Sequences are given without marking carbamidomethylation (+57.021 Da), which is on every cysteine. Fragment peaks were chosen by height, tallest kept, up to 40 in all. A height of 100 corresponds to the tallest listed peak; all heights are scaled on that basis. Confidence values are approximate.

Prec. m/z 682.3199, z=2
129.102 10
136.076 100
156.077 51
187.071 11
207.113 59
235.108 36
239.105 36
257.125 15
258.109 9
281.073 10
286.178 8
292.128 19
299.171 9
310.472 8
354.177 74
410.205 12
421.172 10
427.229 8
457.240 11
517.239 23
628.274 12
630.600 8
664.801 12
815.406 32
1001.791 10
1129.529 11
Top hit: YAGEQGLQYPTH
Posterior probability: 99%
Molecular formula: C61H86N16O20 | Calculated monoisotopic mass: 1362.6204 Da | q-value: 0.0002 | Organism: Homo sapiens
Matched peaks: immonium Y at 136.076, y1 at 156.077, int. GE at 187.071, a2 at 207.113, b2 at 235.108, y2 at 257.125, int. EQ at 258.109, b3 at 292.128, int. QGL at 299.171, y3 at 354.177, b4 at 421.172, int. QGLQ at 427.229, y4 at 517.239, y5-NH3 at 628.274, y7 at 815.406, y10 at 1129.529

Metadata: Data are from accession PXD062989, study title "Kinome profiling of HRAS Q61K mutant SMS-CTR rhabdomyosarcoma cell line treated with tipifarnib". The sample derives from Homo sapiens. The protein sample was treated with trypsin for digestion. Recorded with HCD fragmentation (instrument: Q Exactive HF).